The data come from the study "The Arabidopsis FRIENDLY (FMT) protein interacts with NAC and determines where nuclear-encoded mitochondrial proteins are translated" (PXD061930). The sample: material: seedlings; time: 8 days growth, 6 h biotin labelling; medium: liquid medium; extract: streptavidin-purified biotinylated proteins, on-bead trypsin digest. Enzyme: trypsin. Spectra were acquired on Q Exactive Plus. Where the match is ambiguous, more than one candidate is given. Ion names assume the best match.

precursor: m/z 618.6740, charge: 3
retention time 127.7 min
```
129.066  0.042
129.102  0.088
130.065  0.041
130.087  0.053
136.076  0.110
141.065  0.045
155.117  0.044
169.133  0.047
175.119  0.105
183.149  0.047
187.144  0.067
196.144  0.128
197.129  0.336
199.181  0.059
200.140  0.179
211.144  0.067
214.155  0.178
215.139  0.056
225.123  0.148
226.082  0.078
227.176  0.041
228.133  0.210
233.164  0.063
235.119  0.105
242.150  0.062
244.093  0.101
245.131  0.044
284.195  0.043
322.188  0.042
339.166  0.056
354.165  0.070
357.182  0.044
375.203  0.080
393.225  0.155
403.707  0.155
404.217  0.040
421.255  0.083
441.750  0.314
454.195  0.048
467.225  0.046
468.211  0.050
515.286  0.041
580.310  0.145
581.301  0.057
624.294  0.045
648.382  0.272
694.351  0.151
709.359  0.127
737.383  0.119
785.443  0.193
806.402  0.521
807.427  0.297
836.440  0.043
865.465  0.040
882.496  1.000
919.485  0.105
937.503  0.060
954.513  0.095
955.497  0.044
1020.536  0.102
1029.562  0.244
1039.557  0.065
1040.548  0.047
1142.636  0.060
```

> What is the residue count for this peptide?
The peptide has 15 residues.

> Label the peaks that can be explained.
[(175.119, "y1 +R"), (322.188, "y2 +F"), (421.255, "y3 +V"), (648.382, "y5 +NI"), (785.443, "y6 +H"), (393.225, "y6 2+"), (882.496, "y7 +P"), (441.750, "y7 2+"), (1029.562, "y8 +F"), (515.286, "y8 2+"), (1142.636, "y9 +L"), (242.150, "b2 +QL"), (865.465, "y7-NH3"), (225.123, "b2-NH3"), (354.165, "b3-NH3"), (467.225, "b4-H2O"), (468.211, "b4-NH3"), (580.310, "b5-H2O"), (694.351, "b6-H2O"), (807.427, "b7-H2O"), (954.513, "b8-H2O"), (955.497, "b8-NH3"), (214.155, "a2"), (200.140, "internal NL-CO"), (226.082, "internal EN-H2O"), (228.133, "internal NL"), (235.119, "internal PH"), (244.093, "internal EN"), (245.131, "internal FP"), (375.203, "internal NLF")]

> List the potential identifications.
QLENLNLFPHNIVFR
Confidence: confident, 99%

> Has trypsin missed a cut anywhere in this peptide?
Zero missed sites.

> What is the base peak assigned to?
The ion y7 gives the peak at m/z 882.496; it corresponds to the last 7 residues (PHNIVFR), charge 1+.

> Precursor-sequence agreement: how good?
A theoretical m/z of 618.6722 puts the error at +2.9 ppm.